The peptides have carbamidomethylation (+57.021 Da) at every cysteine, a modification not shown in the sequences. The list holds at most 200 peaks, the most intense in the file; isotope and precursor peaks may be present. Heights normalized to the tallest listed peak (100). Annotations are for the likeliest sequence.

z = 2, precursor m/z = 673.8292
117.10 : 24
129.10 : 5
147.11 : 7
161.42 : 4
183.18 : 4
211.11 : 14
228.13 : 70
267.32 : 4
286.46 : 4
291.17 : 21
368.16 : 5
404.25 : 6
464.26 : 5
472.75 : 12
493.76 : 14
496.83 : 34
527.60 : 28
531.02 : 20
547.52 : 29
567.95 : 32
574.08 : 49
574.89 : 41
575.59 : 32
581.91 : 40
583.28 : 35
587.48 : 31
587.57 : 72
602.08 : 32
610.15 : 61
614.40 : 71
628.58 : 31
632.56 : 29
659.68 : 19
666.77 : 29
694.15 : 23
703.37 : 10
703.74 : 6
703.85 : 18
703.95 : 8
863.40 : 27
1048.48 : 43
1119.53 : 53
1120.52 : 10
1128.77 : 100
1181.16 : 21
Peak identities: y1 +K 147.11; y3 +GS 291.17; y4 +I 404.25; y7 +GNQ 703.37; y8 +C 863.40; y10 +GQ 1048.48; y11 +A 1119.53; b2 +VQ 228.13; y1-18 129.10; b2-17 211.11
Best hit: VQAGQCGNQIGSK
Probability correct: 99%
Molecular formula: C53H91N19O20S
Calculated mass: 1345.6408 Da
Error: +2.2 ppm
Cleavages seen: 7 of 12
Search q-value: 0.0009
Protein's organism: Trypanosoma brucei

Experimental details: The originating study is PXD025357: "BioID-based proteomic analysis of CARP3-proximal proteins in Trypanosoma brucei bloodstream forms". Organism of origin: Trypanosoma brucei. Sample details: material: cells; time: bloodstream form. Digestion protease: trypsin. Instrument for these spectra: Q Exactive. Fragment peaks have been charge-reduced to 1+ wherever their charge could be determined.